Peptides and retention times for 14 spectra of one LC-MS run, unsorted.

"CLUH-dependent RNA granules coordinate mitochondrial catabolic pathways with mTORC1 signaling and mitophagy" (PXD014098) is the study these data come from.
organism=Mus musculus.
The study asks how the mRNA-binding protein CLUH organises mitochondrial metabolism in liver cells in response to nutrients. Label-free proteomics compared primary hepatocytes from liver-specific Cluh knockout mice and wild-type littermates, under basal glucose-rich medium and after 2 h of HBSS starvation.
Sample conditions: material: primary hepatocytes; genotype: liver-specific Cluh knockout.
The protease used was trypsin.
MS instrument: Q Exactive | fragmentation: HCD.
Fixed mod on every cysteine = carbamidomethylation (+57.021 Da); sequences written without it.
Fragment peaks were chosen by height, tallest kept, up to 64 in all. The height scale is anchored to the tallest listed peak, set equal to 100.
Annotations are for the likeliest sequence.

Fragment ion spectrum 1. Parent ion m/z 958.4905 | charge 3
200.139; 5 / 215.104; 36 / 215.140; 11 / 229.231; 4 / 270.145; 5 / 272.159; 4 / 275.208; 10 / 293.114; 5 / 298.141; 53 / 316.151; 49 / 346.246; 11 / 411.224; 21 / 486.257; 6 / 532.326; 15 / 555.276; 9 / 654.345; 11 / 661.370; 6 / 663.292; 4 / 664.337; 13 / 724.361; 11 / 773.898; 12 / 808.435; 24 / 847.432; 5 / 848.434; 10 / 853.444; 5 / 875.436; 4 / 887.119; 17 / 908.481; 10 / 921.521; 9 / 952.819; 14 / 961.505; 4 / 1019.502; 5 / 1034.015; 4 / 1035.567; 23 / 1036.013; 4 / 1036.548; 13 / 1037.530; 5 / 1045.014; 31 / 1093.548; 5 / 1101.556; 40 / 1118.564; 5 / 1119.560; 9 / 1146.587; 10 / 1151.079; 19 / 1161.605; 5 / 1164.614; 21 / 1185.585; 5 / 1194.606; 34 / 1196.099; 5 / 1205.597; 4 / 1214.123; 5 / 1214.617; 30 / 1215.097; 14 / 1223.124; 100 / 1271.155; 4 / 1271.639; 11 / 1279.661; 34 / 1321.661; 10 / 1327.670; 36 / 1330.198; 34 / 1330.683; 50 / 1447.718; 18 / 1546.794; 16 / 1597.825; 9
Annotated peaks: 275.208 (y2+ +KK); 346.246 (y3+ +A); 532.326 (y4+ +W); 661.370 (y5+ +E); 808.435 (y6+ +F); 921.521 (y7+ +L); 1035.567 (y8+ +N); 1164.614 (y9+ +E); 1327.670 (y10+ +Y); 664.337 (y10++); 1045.014 (y17++); 1101.556 (y18++ +L); 1151.079 (y19++ +V); 1194.606 (y20++ +S); 1223.124 (y21++ +G); 1279.661 (y22++ +L); 853.444 (y22+++); 1330.198 (y23++ +T); 887.119 (y23+++); 215.104 (b2+ +DV); 316.151 (b3+ +T); 486.257 (b5+ +LG); 1447.718 (b14+); 724.361 (b14++); 1546.794 (b15+ +V); 773.898 (b15++); 1146.587 (y9-H2O+); 1036.013 (y17-H2O++); 1214.123 (y21-H2O++); 1214.617 (y21-NH3++); 1271.155 (y22-NH3++); 1321.661 (y23-NH3++); 298.141 (b3-H2O+); 411.224 (b4-H2O+); 555.276 (b6-H2O+); 654.345 (b7-H2O+); 952.819 (precursor-NH3+++); 200.139 (int AK); 215.140 (int TL); 272.159 (int TLG); 293.114 (int YE)
Best hit: DVTLGSVLGRYDGNVYENLFEWAKK [99%]
Elution time: 216.9 minutes

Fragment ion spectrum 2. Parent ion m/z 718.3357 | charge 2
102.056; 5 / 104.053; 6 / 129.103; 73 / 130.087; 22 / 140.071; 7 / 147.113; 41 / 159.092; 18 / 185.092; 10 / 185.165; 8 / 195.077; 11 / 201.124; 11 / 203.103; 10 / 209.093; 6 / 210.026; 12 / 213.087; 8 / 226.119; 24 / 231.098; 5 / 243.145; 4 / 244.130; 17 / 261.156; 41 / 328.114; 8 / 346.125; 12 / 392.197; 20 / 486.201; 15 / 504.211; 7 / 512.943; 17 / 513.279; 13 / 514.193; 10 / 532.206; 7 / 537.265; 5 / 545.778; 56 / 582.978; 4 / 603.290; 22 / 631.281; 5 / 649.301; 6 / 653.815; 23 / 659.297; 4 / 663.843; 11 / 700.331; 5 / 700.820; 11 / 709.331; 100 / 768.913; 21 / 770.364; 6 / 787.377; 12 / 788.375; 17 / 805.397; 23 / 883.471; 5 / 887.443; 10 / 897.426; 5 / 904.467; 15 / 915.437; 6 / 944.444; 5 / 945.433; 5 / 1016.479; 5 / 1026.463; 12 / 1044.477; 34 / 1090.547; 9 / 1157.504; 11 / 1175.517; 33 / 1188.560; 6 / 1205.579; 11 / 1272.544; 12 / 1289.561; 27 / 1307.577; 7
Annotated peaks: 147.113 (y1+ +K); 261.156 (y2+ +N); 392.197 (y3+ +M); 649.301 (y5+ +QE); 805.397 (y6+ +R); 904.467 (y7+ +V); 1090.547 (y8+ +W); 545.778 (y8++); 1205.579 (y9+ +D); 603.290 (y9++); 653.815 (y10++ +T); 231.098 (b2+ +ET); 346.125 (b3+ +D); 532.206 (b4+ +W); 787.377 (b6+ +VR); 915.437 (b7+ +Q); 1044.477 (b8+ +E); 1175.517 (b9+ +M); 1289.561 (b10+ +N); 129.103 (y1-H2O+); 130.087 (y1-NH3+); 243.145 (y2-H2O+); 244.130 (y2-NH3+); 504.211 (y4-NH3+); 788.375 (y6-NH3+); 887.443 (y7-NH3+); 537.265 (y8-NH3++); 1188.560 (y9-NH3+); 213.087 (b2-H2O+); 328.114 (b3-H2O+); 514.193 (b4-H2O+); 897.426 (b7-H2O+); 1026.463 (b8-H2O+); 1157.504 (b9-H2O+); 1272.544 (b10-NH3+); 102.056 (a1+); 203.103 (a2+); 1016.479 (a8+); 709.331 (precursor-H2O++); 513.279 (int VRQE); 104.053 (imm(M)); 159.092 (imm(W))
Best hit: ETDWVRQEMNK [99%]
Elution time: 66.9 minutes

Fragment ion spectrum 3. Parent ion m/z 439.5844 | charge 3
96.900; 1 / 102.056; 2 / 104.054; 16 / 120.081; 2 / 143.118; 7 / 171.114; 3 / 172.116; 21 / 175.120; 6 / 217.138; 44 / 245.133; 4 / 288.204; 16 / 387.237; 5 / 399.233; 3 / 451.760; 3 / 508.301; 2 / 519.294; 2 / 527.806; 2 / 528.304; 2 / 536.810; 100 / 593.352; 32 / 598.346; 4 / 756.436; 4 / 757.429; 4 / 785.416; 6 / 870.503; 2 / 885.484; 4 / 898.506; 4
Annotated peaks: 175.120 (y1+ +R); 288.204 (y2+ +L); 387.237 (y6++); 451.760 (y7++ +E); 508.301 (y8++ +L); 536.810 (y9++ +G); 593.352 (y10++ +I); 245.133 (b2+ +MI); 399.233 (y3-H2O+); 756.436 (y6-NH3+); 885.484 (y7-NH3+); 527.806 (y9-H2O++); 217.138 (a2+); 143.118 (int IG-CO); 171.114 (int IG); 102.056 (imm(E)); 104.054 (imm(M)); 528.304 (y9-H2O++ 13C)
Best hit: MIGLESLRELR [99%]
Elution time: 133.0 minutes

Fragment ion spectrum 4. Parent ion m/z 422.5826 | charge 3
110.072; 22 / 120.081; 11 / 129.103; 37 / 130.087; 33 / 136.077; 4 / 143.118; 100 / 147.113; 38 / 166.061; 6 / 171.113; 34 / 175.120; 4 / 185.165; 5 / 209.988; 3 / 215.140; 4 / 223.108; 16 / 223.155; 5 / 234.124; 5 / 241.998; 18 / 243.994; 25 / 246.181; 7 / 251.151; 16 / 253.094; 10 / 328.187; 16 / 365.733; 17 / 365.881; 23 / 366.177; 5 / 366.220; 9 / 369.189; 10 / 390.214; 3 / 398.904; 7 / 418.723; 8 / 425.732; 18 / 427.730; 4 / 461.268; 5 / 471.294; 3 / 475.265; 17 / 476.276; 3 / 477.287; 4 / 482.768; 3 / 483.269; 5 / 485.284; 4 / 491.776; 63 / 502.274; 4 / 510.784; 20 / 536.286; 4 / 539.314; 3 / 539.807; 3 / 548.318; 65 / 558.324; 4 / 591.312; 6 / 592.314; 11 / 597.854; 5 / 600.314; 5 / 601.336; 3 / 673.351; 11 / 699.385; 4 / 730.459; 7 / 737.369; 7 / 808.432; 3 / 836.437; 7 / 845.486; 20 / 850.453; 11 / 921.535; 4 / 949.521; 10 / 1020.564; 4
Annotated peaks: 147.113 (y1+ +K); 246.181 (y2+ +V); 730.459 (y7+); 365.733 (y7++); 845.486 (y8+ +D); 491.776 (y9++ +H); 328.187 (y9+++); 548.318 (y10++ +L); 365.881 (y10+++); 597.854 (y11++ +V); 398.904 (y11+++); 171.113 (b2+ +AV); 536.286 (b5+ +LHD); 850.453 (b8+ +GRT); 425.732 (b8++); 949.521 (b9+ +V); 475.265 (b9++); 1020.564 (b10+ +A); 510.784 (b10++); 129.103 (y1-H2O+); 130.087 (y1-NH3+); 482.768 (y9-H2O++); 539.314 (y10-H2O++); 539.807 (y10-NH3++); 502.274 (b10-NH3++); 143.118 (a2+); 223.155 (int LH-CO); 251.151 (int LH); 253.094 (int HD); 366.177 (int LHD); 110.072 (imm(H))
Best hit: AVLHDGRTVAVK [99%]
Elution time: 33.0 minutes

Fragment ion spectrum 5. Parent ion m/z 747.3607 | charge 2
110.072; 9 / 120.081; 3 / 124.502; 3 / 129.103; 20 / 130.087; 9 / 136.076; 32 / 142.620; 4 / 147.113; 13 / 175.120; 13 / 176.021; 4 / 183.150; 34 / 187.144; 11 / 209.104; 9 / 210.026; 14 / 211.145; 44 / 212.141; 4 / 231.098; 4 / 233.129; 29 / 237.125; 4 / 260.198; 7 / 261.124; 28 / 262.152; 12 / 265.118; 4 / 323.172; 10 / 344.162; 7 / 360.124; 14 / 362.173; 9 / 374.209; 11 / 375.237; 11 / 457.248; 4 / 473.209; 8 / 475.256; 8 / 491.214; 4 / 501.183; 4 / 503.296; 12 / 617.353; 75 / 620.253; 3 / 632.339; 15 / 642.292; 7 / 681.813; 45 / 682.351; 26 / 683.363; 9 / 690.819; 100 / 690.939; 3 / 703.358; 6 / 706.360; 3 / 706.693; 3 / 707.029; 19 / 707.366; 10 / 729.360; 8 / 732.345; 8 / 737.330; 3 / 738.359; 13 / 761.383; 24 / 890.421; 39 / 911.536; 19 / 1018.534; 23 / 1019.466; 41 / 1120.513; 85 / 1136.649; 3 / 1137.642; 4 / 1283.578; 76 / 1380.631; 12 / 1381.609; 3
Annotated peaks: 175.120 (y1+ +R); 262.152 (y2+ +S); 375.237 (y3+ +L); 503.296 (y4+ +Q); 632.339 (y5+ +E); 761.383 (y6+ +E); 890.421 (y7+ +E); 1019.466 (y8+ +E); 1120.513 (y9+ +T); 1283.578 (y10+ +Y); 642.292 (y10++); 1380.631 (y11+ +P); 690.819 (y11++); 211.145 (b2+ +LP); 374.209 (b3+ +Y); 475.256 (b4+ +T); 681.813 (y11-H2O++); 457.248 (b4-H2O+); 183.150 (a2+); 738.359 (precursor-H2O++); 231.098 (int TE); 233.129 (int PY-CO); 237.125 (int YT-CO); 261.124 (int PY); 265.118 (int YT); 344.162 (int PYT-H2O); 362.173 (int PYT); 491.214 (int PYTE); 136.076 (imm(Y))
Best hit: LPYTEEEEQLSR [99%]
Elution time: 83.5 minutes

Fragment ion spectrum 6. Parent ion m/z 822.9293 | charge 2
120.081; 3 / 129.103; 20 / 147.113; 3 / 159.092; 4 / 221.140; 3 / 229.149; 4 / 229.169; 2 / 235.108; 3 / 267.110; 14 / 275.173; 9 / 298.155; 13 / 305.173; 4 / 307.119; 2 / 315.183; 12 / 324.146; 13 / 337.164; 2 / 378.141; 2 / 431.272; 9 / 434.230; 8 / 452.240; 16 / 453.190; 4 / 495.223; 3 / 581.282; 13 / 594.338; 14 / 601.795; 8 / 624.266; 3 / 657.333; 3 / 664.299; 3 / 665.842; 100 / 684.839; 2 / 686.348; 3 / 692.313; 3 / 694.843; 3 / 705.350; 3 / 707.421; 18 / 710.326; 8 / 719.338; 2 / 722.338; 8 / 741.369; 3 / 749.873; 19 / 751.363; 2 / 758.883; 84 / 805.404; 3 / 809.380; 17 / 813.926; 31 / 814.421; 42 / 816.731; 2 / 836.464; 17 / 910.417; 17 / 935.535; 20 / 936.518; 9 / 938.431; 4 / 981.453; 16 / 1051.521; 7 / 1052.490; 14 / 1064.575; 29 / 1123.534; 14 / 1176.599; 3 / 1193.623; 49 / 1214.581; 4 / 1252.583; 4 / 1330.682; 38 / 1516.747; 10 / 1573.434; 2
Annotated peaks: 147.113 (y1+ +K); 275.173 (y2+ +Q); 431.272 (y3+ +R); 594.338 (y4+ +Y); 707.421 (y5+ +I); 836.464 (y6+ +E); 935.535 (y7+ +V); 1064.575 (y8+ +E); 1193.623 (y9+ +E); 1330.682 (y10+ +H); 665.842 (y10++); 1516.747 (y11+ +W); 758.883 (y11++); 315.183 (b2+ +KW); 452.240 (b3+ +H); 581.282 (b4+ +E); 710.326 (b5+ +E); 938.431 (b7+ +VE); 1051.521 (b8+ +I); 1214.581 (b9+ +Y); 749.873 (b11++ +RQ); 129.103 (y1-H2O+); 1176.599 (y9-NH3+); 657.333 (y10-NH3++); 298.155 (b2-NH3+); 434.230 (b3-H2O+); 692.313 (b5-H2O+); 741.369 (b11-NH3++); 813.926 (precursor-H2O++); 814.421 (precursor-NH3++); 267.110 (int HE); 324.146 (int WH); 453.190 (int WHE); 495.223 (int HEEV); 159.092 (imm(W))
Best hit: KWHEEVEIYRQK [99%]
Looks chimeric with: GTSFEAAATSGGSASSEK (2+, m/z 822.87): 664.299 (b7+); 910.417 (y10+); 981.453 (y11+); 1052.490 (y12+)
Elution time: 51.8 minutes

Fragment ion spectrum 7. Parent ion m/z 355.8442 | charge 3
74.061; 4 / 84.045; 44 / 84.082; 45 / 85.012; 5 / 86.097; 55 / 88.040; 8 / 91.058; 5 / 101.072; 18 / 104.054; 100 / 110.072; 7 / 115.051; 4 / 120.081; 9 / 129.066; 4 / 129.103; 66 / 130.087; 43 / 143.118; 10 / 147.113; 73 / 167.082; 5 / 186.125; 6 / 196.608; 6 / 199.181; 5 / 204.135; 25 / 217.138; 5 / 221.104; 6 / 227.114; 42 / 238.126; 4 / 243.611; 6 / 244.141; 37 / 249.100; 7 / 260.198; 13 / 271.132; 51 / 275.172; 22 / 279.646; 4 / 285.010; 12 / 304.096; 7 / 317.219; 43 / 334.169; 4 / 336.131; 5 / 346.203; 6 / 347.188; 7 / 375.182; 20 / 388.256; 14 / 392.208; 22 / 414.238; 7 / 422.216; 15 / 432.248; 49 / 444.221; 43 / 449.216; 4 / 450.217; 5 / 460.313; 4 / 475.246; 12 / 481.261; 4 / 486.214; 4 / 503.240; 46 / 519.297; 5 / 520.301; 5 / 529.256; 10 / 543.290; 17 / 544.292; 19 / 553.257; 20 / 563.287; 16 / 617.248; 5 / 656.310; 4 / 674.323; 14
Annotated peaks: 147.113 (y1+ +K); 74.061 (y1++); 260.198 (y2+ +L); 317.219 (y3+ +G); 432.248 (y4+ +D); 563.287 (y5+ +M); 244.141 (b2+ +SR); 375.182 (b3+ +M); 503.240 (b4+ +Q); 129.103 (y1-H2O+); 130.087 (y1-NH3+); 414.238 (y4-H2O+); 674.323 (y6-NH3+); 227.114 (b2-NH3+); 486.214 (b4-NH3+); 243.611 (b4-NH3++); 347.188 (a3+); 475.246 (a4+); 304.096 (int MDG); 84.045 (imm(Q-NH3)); 84.082 (imm(K-NH3)); 86.097 (imm(L/I)); 88.040 (imm(D)); 101.072 (imm(Q)); 104.054 (imm(M))
Best hit: SRMQMDGLK [99%]
Elution time: 40.1 minutes

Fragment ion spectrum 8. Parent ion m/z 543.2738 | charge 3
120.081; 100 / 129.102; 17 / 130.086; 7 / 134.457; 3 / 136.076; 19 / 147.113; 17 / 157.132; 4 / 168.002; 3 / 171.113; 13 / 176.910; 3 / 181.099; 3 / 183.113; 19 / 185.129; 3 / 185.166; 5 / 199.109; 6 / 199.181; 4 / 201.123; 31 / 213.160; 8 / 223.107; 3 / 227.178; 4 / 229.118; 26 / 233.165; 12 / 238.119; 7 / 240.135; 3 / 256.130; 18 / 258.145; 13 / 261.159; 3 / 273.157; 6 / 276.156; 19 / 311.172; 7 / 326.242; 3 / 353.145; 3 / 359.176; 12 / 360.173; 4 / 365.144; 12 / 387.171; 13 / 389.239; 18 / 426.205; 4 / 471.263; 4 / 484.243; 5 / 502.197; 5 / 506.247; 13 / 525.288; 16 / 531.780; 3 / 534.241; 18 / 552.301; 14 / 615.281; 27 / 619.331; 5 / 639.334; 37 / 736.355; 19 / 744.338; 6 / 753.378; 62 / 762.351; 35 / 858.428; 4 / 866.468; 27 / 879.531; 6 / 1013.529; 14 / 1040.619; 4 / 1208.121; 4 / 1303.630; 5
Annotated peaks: 147.113 (y1+ +K); 276.156 (y2+ +E); 389.239 (y3+ +L); 552.301 (y4+ +Y); 639.334 (y5+ +S); 753.378 (y6+ +N); 866.468 (y7+ +L); 1013.529 (y8+ +F); 229.118 (b2+ +LD); 484.243 (b5+ +PTG); 615.281 (b6+ +M); 762.351 (b7+ +F); 129.102 (y1-H2O+); 130.086 (y1-NH3+); 258.145 (y2-H2O+); 736.355 (y6-NH3+); 744.338 (b7-H2O+); 201.123 (a2+); 171.113 (int PT-CO); 181.099 (int PT-H2O); 199.109 (int PT); 233.165 (int FL-CO); 238.119 (int PTG-H2O); 256.130 (int PTG); 261.159 (int FL); 365.144 (int NSY); 387.171 (int PTGM); 506.247 (int MFLN); 534.241 (int PTGMF); 120.081 (imm(F)); 136.076 (imm(Y))
Best hit: LDPTGMFLNSYLEK [99%]
Elution time: 175.6 minutes

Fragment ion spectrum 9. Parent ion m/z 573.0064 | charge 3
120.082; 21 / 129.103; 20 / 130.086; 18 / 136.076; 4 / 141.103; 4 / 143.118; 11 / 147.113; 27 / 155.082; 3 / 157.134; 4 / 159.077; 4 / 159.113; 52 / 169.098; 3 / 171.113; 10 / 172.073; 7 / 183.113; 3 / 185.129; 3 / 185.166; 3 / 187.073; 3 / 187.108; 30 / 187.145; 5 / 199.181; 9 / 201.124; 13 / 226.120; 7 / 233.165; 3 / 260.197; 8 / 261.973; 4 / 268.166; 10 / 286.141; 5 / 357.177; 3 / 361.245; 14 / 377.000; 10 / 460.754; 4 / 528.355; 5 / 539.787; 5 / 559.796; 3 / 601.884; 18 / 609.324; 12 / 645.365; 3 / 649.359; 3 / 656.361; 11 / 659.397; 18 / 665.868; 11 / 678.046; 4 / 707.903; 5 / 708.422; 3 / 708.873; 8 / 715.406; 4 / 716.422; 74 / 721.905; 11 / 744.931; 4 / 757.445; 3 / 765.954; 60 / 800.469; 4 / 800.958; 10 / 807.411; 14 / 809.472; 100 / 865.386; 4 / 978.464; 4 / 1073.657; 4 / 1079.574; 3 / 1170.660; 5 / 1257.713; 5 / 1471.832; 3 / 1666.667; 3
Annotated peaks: 147.113 (y1+ +K); 260.197 (y2+ +L); 361.245 (y3+ +T); 528.355 (y10++); 601.884 (y11++ +F); 659.397 (y12++ +D); 716.422 (y13++ +N); 765.954 (y14++ +V); 809.472 (y15++ +S); 187.108 (b2+ +VS); 129.103 (y1-H2O+); 130.086 (y1-NH3+); 707.903 (y13-NH3++); 757.445 (y14-NH3++); 800.469 (y15-H2O++); 800.958 (y15-NH3++); 169.098 (b2-H2O+); 268.166 (b3-H2O+); 159.113 (a2+); 143.118 (int AV-CO); 171.113 (int AV); 183.113 (int VT-H2O); 201.124 (int VT); 120.082 (imm(F))
Best hit: VSVNDFIIRAAAVTLK [99%]
Elution time: 191.7 minutes

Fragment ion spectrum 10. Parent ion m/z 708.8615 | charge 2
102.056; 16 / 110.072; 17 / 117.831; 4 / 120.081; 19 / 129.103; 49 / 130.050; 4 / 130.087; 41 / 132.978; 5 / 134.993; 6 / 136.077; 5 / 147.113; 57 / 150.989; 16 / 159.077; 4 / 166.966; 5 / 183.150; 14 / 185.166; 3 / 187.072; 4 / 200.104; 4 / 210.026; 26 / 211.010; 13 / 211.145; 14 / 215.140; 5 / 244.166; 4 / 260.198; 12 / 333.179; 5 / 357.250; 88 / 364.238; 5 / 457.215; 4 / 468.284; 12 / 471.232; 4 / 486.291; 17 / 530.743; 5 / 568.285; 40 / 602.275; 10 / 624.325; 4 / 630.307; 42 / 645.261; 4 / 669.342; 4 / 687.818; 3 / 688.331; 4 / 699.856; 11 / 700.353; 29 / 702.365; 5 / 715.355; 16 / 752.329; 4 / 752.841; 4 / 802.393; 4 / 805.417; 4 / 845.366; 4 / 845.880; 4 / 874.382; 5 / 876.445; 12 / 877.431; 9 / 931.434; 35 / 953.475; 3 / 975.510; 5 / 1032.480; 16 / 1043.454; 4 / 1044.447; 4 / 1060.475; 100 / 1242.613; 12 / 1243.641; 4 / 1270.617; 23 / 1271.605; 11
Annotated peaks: 147.113 (y1+ +K); 260.198 (y2+ +L); 357.250 (y3+ +P); 486.291 (y4+ +E); 702.365 (y6+ +SE); 471.232 (b5+); 602.275 (b6+ +M); 715.355 (b7+ +L); 802.393 (b8+ +S); 931.434 (b9+ +E); 1060.475 (b10+ +E); 530.743 (b10++); 1270.617 (b12+ +PL); 129.103 (y1-H2O+); 130.087 (y1-NH3+); 468.284 (y4-H2O+); 1242.613 (y12-H2O+); 457.215 (b9-H2O++); 1043.454 (b10-NH3+); 1032.480 (a10+); 699.856 (precursor-H2O++); 700.353 (precursor-NH3++); 159.077 (int GE-CO); 183.150 (int PL-CO); 187.072 (int GE); 211.145 (int PL); 102.056 (imm(E))
Best hit: RGAGEMLSEEPLK [99%]
Elution time: 76.5 minutes

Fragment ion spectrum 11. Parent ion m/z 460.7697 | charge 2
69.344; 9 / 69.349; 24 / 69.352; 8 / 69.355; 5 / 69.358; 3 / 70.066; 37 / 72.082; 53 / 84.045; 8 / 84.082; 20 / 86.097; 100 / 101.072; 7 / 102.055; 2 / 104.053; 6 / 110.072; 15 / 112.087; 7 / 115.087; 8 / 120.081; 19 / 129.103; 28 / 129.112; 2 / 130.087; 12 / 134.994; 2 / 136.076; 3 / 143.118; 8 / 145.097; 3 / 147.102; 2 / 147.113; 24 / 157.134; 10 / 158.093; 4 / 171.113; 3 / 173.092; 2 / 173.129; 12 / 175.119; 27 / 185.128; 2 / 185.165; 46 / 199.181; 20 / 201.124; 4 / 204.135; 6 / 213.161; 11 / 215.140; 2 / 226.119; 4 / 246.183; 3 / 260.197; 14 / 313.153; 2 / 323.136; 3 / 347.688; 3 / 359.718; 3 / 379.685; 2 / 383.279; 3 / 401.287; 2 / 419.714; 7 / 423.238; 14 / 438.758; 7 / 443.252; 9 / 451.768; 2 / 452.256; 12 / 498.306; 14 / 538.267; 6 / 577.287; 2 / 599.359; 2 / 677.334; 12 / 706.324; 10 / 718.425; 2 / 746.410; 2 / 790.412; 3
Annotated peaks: 175.119 (y1+ +R); 423.238 (y3+ +TF); 538.267 (y4+ +D); 347.688 (y5++ +R); 383.279 (b3+ +LIR); 498.306 (b4+ +D); 599.359 (b5+ +T); 158.093 (y1-NH3+); 677.334 (y5-NH3+); 790.412 (y6-NH3+); 199.181 (a2+); 451.768 (precursor-H2O++); 452.256 (precursor-NH3++); 86.097 (imm(L/I)); 112.087 (imm(R-NH3)); 120.081 (imm(F))
Best hit: LIRDTFR [99%]
Elution time: 46.7 minutes

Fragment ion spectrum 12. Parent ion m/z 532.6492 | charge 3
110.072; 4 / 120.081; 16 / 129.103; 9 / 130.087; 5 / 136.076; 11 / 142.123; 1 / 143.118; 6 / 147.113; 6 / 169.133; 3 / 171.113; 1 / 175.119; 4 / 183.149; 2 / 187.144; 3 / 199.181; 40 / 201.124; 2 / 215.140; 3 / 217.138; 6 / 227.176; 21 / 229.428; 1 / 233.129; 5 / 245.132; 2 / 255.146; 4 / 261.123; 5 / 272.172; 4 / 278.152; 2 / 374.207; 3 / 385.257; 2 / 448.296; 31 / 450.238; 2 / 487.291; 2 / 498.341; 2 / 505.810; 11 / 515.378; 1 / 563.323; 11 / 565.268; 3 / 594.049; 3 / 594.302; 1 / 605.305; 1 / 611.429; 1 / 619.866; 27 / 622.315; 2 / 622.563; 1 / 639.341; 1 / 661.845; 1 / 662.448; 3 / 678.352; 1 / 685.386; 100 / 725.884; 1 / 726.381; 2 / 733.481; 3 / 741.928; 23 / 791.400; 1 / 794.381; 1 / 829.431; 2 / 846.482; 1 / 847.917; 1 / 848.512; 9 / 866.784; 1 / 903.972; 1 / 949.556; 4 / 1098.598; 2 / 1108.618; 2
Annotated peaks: 175.119 (y1+ +R); 272.172 (y2+ +P); 385.257 (y3+ +L); 498.341 (y4+ +L); 611.429 (y5+ +L); 448.296 (y7++ +QR); 505.810 (y8++ +D); 563.323 (y9++ +D); 619.866 (y10++ +L); 685.386 (y11++ +M); 741.928 (y12++ +L); 227.176 (b2+ +LL); 1098.598 (b9+); 255.146 (y2-NH3+); 1108.618 (y9-NH3+); 199.181 (a2+); 217.138 (int LM-CO); 245.132 (int LM)
Best hit: LLMLDDQRLLLPR [99%]
Elution time: 164.0 minutes

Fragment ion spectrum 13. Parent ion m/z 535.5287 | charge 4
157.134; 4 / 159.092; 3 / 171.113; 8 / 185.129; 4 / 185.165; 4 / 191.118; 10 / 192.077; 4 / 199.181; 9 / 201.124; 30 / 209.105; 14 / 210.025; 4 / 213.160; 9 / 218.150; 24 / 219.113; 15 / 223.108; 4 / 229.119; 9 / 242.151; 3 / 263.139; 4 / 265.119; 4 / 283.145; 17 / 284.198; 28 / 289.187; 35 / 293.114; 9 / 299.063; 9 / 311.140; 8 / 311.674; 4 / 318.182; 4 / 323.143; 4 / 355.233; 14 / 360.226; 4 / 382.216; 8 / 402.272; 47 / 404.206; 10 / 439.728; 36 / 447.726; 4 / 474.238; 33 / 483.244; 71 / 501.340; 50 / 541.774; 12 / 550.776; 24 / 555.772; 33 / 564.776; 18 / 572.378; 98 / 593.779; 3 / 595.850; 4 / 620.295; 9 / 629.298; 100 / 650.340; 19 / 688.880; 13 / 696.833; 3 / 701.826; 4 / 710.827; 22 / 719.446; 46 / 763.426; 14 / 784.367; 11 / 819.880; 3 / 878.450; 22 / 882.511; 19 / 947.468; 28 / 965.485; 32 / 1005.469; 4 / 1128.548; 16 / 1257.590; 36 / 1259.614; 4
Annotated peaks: 218.150 (y2+ +AK); 289.187 (y3+ +A); 402.272 (y4+ +L); 501.340 (y5+ +V); 572.378 (y6+ +A); 719.446 (y7+ +F); 360.226 (y7++); 882.511 (y8+ +Y); 209.105 (b2+ +AH); 650.340 (b6+); 763.426 (b7+ +L); 382.216 (b7++); 878.450 (b8+ +D); 439.728 (b8++); 965.485 (b9+ +S); 483.244 (b9++); 1128.548 (b10+ +Y); 564.776 (b10++); 1257.590 (b11+ +E); 629.298 (b11++); 710.827 (b12++ +Y); 784.367 (b13++ +F); 819.880 (b14++ +A); 201.124 (y2-NH3+); 947.468 (b9-H2O+); 474.238 (b9-H2O++); 555.772 (b10-H2O++); 620.295 (b11-H2O++); 701.826 (b12-H2O++); 157.134 (int LA-CO); 171.113 (int AV); 185.129 (int LA); 185.165 (int VL-CO); 191.118 (int FA-CO); 213.160 (int VL); 219.113 (int FA); 229.119 (int LD); 265.119 (int YE-CO); 283.145 (int YF-CO); 284.198 (int AVL); 293.114 (int YE); 311.140 (int YF); 318.182 (int FAV); 355.233 (int AVLA)
Best hit: AHDRAVLDSYEYFAVLAAK [99%]
Elution time: 155.9 minutes

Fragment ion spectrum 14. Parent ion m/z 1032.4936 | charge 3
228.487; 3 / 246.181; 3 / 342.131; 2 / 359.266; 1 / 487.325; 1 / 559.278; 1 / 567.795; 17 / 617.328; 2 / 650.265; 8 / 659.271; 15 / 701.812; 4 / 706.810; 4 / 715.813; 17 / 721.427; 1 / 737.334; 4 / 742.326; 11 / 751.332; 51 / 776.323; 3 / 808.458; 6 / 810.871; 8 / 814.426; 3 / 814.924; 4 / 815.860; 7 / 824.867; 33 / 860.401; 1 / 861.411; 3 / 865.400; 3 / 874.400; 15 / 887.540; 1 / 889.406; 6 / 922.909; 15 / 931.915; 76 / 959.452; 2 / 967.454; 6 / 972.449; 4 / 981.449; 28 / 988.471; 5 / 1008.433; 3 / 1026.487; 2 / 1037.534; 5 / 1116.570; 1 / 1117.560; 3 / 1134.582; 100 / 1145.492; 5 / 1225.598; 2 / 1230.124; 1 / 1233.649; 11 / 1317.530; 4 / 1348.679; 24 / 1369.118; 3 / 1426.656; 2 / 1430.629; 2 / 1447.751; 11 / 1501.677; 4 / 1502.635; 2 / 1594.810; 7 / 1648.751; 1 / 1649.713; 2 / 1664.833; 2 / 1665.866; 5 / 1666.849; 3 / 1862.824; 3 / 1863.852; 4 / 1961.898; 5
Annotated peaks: 246.181 (y2+ +VK); 359.266 (y3+ +I); 487.325 (y4+ +Q); 721.427 (y6+ +SF); 808.458 (y7+ +S); 1037.534 (y9+ +ND); 1134.582 (y10+ +P); 567.795 (y10++); 1233.649 (y11+ +V); 617.328 (y11++); 1348.679 (y12+ +D); 1447.751 (y13+ +V); 1594.810 (y14+ +F); 1665.866 (y15+ +A); 1008.433 (b8+); 1145.492 (b9+ +H); 1317.530 (b11+ +GD); 659.271 (b11++); 1430.629 (b12+ +L); 715.813 (b12++); 1501.677 (b13+ +A); 751.332 (b13++); 824.867 (b14++ +F); 874.400 (b15++ +V); 1862.824 (b16+ +D); 931.915 (b16++); 1961.898 (b17+ +V); 981.449 (b17++); 1369.118 (b24++); 1116.570 (y10-H2O+); 1117.560 (y10-NH3+); 559.278 (y10-NH3++); 342.131 (b3-H2O+); 650.265 (b11-H2O++); 706.810 (b12-H2O++); 742.326 (b13-H2O++); 815.860 (b14-H2O++); 865.400 (b15-H2O++); 922.909 (b16-H2O++); 972.449 (b17-H2O++); 1026.487 (precursor-H2O+++)
Best hit: ETEYDVRDHGDLAFVDVPNDSSFQIVK [98%]
Elution time: 157.9 minutes